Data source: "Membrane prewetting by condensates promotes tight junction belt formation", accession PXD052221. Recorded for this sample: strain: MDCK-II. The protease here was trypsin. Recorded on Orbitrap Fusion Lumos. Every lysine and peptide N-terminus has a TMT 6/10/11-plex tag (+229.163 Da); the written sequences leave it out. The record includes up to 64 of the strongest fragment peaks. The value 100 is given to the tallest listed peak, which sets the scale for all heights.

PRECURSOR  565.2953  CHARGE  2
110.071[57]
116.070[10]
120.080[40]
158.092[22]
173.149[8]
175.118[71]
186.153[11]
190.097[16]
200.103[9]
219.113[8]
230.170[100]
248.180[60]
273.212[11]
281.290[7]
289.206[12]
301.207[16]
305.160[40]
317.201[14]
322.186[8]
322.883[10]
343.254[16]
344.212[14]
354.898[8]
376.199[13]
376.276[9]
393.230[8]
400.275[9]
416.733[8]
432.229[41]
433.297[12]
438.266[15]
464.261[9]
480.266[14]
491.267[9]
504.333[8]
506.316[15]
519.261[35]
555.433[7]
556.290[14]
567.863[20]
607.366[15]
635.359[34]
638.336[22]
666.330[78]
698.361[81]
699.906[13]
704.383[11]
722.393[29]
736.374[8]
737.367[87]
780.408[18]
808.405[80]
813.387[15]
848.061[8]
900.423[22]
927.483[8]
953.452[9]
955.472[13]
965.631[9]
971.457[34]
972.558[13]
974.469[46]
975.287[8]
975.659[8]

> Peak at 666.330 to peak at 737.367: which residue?
Gap of 71.037 observed, consistent with residue mass 71.037 for alanine (A).

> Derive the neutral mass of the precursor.
In daltons, 1128.576, from (m/z − 1.00728) × 2.

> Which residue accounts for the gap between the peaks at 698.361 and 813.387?
Delta = 115.026; match: aspartate (D) (residue mass 115.027).

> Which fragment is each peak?
y1	175.12
y2	322.19
y4	464.26
y6	698.36
y7	813.39
b1	317.20
b2	432.23
b3	519.26
b4	666.33
b5	737.37
b6	808.41
b7	955.47
y1-NH3	158.09
y2-NH3	305.16
y3-NH3	376.20
a1	289.21
a3	491.27
a4	638.34
a6	780.41
precursor-H2O^2	556.29
internal FA	219.11
F immonium	120.08
intact tag	230.17

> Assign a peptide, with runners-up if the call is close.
{"SDSFAAFR": 0.99}

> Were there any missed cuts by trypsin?
The peptide contains none.

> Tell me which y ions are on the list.
y1, y2, y4, y6 and y7.

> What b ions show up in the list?
b1, b2, b3, b4, b5, b6 and b7.

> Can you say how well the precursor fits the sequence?
Calculation gives m/z 565.2956, hence an error of -0.5 ppm.